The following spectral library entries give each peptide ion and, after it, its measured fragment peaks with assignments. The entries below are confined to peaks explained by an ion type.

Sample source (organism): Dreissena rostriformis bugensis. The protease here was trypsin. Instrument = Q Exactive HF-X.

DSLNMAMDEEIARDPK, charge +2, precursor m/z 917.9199
129.1026  0.24 <y1-H2O>
147.1128  0.16 <y1>
201.1233  0.05 <internal-SL>
203.0667  0.07 <b2>
226.1543  0.17 <y2-H2O>
228.1343  0.11 <internal-LN>
244.1659  1.00 <y2>
246.0902  0.06 <internal-NM>
298.1404  0.17 <b3-H2O>
316.1506  0.09 <b3>
430.1932  0.12 <b4>
561.2347  0.11 <b5>
586.3275  0.10 <y5>
615.2471  0.06 <b6-NH3>
699.4136  0.07 <y6>
828.4596  0.04 <y7>
957.4990  0.17 <y8>
1054.5065  0.05 <y9-H2O>
1072.5242  0.16 <y9>
1203.5688  0.26 <y10>
1274.6046  0.34 <y11>
1405.6357  0.11 <y12>
1476.6377  0.08 <b13>
1519.6727  0.09 <y13>
1591.6675  0.37 <b14>
Probability correct: 0.99

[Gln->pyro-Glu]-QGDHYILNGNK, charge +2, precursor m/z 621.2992
101.0708  0.12 <immonium Q>
110.0717  0.48 <immonium H>
129.1025  1.00 <y1-H2O>
130.0863  0.25 <y1-NH3>
136.0757  0.31 <immonium Y>
147.1129  0.40 <y1>
261.1547  0.09 <y2>
318.1761  0.11 <y3>
393.1516  0.26 <a4>
421.1462  0.42 <b4>
432.2190  0.11 <y4>
545.2986  0.11 <y5>
556.2133  0.32 <a5>
584.2118  0.41 <b5>
612.7897  0.12 <prec-NH3++>
658.3929  0.07 <y6>
669.3023  0.12 <a6>
697.2930  0.42 <b6>
810.3787  0.16 <b7>
821.4438  0.07 <y7>
981.4376  0.08 <b9>
Probability correct: 0.99